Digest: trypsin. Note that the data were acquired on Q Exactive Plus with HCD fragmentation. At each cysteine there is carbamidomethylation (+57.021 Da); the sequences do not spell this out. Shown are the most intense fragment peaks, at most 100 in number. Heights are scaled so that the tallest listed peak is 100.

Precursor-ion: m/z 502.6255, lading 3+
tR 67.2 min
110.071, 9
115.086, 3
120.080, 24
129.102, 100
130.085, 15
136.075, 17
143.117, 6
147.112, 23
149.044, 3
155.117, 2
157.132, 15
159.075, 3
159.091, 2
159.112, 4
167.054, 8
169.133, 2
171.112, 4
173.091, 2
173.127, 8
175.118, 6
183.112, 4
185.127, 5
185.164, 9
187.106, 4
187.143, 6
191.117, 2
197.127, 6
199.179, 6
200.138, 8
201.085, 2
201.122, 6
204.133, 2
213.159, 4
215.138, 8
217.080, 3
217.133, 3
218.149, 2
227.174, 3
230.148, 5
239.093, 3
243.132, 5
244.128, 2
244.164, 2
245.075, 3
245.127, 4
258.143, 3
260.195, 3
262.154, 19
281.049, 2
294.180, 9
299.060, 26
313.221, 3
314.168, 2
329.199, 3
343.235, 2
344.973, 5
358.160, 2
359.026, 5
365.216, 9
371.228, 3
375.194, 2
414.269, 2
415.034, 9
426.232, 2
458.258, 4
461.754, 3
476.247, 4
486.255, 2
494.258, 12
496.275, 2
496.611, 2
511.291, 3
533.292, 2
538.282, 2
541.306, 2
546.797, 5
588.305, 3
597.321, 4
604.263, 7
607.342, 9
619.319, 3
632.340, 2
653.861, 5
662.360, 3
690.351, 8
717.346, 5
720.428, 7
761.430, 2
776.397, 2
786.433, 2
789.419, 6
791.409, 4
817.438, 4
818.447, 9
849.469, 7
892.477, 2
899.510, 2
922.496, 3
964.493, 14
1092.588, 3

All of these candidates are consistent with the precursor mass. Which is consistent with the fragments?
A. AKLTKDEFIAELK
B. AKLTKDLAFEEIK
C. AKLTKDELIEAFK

Answer: C
b and y ions that find a matching peak: 14 for A, 12 for B and 19 for C.

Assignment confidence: 99%
Matched peaks:
m/z 147.112: y1
m/z 294.180: y2
m/z 365.216: y3
m/z 183.112: y3(2+)
m/z 494.258: y4
m/z 607.342: y5
m/z 720.428: y6
m/z 849.469: y7
m/z 964.493: y8
m/z 1092.588: y9
m/z 546.797: y9(2+)
m/z 597.321: y10(2+)
m/z 653.861: y11(2+)
m/z 200.138: b2
m/z 313.221: b3
m/z 414.269: b4
m/z 329.199: b6(2+)
m/z 786.433: b7
m/z 899.510: b8
m/z 129.102: y1-18
m/z 130.085: y1-17
m/z 476.247: y4-18
m/z 538.282: y9-17(2+)
m/z 314.168: int. IEA
m/z 343.235: int. KLT
m/z 358.160: int. DEL
m/z 458.258: int. LTKD
m/z 486.255: int. KDEL
m/z 120.080: immonium F